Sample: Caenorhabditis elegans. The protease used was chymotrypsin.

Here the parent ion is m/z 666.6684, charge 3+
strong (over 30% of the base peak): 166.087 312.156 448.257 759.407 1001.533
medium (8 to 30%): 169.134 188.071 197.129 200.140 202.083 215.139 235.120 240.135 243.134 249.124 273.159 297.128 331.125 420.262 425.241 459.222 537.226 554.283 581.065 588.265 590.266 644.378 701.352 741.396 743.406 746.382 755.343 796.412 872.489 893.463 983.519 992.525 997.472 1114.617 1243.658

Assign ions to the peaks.
166.087 → y1
169.134 → int(PV-CO)
197.129 → int(PV)
200.140 → b2
202.083 → int(NS)
215.139 → int(LE-CO)
243.134 → int(LE)
249.124 → int(TF)
273.159 → b5++
297.128 → y2
312.156 → int(PVD)
331.125 → int(NSE)
420.262 → a4
425.241 → int(PVDL)
448.257 → b4
459.222 → int(FPVD)
554.283 → int(PVDLE)
644.378 → b6
741.396 → b7-H2O
743.406 → b13++
755.343 → y6
759.407 → b7
872.489 → b8
983.519 → b9-H2O
997.472 → y8
1001.533 → b9
1114.617 → b10
1243.658 → b11

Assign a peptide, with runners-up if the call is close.
KATFPVDLEIEKNSEMF
Posterior probability: 99%

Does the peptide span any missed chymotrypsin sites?
1, C-terminal to L8.